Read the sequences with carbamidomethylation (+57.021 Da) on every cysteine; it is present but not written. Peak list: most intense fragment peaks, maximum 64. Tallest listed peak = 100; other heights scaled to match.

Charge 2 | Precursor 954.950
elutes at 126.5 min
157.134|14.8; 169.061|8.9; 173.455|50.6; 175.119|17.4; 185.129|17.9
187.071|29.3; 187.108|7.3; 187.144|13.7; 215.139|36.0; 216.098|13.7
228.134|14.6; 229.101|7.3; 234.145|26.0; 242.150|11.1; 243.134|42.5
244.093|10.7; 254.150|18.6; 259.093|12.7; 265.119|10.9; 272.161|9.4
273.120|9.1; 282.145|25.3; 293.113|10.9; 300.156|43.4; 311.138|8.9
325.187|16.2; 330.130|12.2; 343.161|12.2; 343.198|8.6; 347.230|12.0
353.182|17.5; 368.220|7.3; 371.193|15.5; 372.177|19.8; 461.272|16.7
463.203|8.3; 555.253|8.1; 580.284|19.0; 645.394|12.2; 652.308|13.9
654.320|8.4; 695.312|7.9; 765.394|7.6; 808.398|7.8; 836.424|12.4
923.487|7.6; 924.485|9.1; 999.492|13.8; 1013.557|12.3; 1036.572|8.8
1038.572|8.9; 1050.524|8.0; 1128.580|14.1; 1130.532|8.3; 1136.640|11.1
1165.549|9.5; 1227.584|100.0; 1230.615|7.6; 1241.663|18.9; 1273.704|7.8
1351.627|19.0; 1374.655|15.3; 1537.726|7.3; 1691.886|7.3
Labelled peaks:
mz,ion
175.12,y1
215.14,a2
243.13,b2
273.12,y2-NH3
372.18,b3
463.20,internal PMYA
652.31,y5
765.39,y6
836.42,y7
999.49,y8
1130.53,y9
1227.58,y10
1374.66,y11
1537.73,y12
Putative peptide: LEEYFPMYALFQSDR [secure, 99%]
Monoisotopic mass: 1907.8764 Da | Matched intensity: 31% | Bond coverage: 10 of 14 | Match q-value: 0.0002 | Protein: Uncharacterized protein (HMPREF0397_1329, D5RDP4) | Residues: 199-213 | Taxon: Fusobacterium nucleatum | Neutral mass: 1907.885 Da
Likely co-fragmented peptide: EGLALTNGTQALTSTGAHVLYDAINLSK (3+), giving b2 187.07, y2 234.15, b3 300.16, y3 347.23, b4 371.19, y4 461.27, y6 645.39, y8 923.49, y9 1036.57

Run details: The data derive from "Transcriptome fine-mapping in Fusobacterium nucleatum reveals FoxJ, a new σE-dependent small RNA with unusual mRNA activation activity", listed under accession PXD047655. Sample: Fusobacterium nucleatum subsp. nucleatum ATCC 23726. Sample details: strain: ATCC 23726; material: cells; genome: NZ_CP028109.1. Proteins were cut into peptides with trypsin. Fragmentation was carried out by HCD, with Orbitrap Fusion as the instrument.